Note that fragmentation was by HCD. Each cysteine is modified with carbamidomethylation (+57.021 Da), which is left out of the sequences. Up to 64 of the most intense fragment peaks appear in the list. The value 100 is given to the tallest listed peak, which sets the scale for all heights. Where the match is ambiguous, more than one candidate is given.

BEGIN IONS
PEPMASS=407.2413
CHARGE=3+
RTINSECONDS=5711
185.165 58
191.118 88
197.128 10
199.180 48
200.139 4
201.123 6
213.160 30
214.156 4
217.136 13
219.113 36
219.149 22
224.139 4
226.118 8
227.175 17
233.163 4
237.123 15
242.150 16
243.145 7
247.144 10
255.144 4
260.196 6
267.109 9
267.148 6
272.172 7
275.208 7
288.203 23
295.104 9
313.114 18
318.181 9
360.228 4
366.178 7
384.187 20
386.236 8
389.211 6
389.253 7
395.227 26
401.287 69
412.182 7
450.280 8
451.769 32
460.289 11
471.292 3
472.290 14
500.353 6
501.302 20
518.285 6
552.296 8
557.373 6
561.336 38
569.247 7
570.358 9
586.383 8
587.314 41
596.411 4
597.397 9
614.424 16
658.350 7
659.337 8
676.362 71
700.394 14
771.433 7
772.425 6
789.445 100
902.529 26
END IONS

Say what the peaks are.
- 789.445: y7
- 191.118: a2
- 676.362: y6
- 185.165: int VL-CO
- 199.180: int LL-CO
- 561.336: y5
- 219.113: b2
- 451.769: y8^2
- 213.160: int VL
- 395.227: y7^2
- 902.529: y8
- 219.149: int FV-CO
- 501.302: y9^2
- 227.175: int LL
- 460.289: y4
- 247.144: int FV
- 318.181: b3
- 659.337: y6-NH3
- 275.208: y2
- 658.350: y6-H2O
- 389.253: y3
- 771.433: y7-H2O
- 243.145: int NK
- 772.425: y7-NH3
- 360.228: int FVL

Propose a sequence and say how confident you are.
AFVLLDTANKK
Confidence: 0.99

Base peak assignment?
The peak at m/z 789.445 belongs to y7, i.e. the last 7 residues (LDTANKK), charge 1+.

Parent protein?
Asparagine synthetase [glutamine-hydrolyzing] (ASNS, P08243), residues 122 to 132.